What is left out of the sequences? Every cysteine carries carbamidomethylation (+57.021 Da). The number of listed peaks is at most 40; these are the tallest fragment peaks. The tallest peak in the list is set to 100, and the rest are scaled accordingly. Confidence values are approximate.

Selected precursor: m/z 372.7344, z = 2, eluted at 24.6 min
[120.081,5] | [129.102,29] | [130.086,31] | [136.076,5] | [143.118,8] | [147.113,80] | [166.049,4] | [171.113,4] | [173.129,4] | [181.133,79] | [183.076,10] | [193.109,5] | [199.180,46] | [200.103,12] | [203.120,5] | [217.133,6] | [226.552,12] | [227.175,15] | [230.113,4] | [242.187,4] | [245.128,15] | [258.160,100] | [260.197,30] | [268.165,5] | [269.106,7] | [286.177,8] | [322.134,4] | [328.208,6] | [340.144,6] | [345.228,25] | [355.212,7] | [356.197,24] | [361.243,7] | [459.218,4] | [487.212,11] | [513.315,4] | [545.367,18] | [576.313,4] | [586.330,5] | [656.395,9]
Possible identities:
- AQALTIK (confidence 98%)
Elemental formula: C33H61N9O10 | Calculated mass: 743.4541 Da | Share of listed intensity explained: 37% | Bond coverage: 4 of 6 | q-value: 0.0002 | Organism: Fervidobacterium pennivorans
Assigned peaks:
ion	m/z
y1-H2O	129.102
y1-NH3	130.086
y1	147.113
b2-NH3	183.076
b2	200.103
y2-H2O	242.187
y2	260.197
ALT-H2O internal	268.165
ALT internal	286.177
y6-H2O++	328.208
y3	361.243
y5	545.367
y6-NH3	656.395

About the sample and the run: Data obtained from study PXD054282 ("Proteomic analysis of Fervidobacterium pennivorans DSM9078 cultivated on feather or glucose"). The material is from Fervidobacterium pennivorans DSM 9078. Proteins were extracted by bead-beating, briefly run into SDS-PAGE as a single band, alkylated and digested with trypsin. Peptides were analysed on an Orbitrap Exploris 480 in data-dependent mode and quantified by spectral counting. Sample details: strain: DSM 9078; genome: CP003260. The protein sample was treated with trypsin for digestion. Measured on Orbitrap Exploris 480.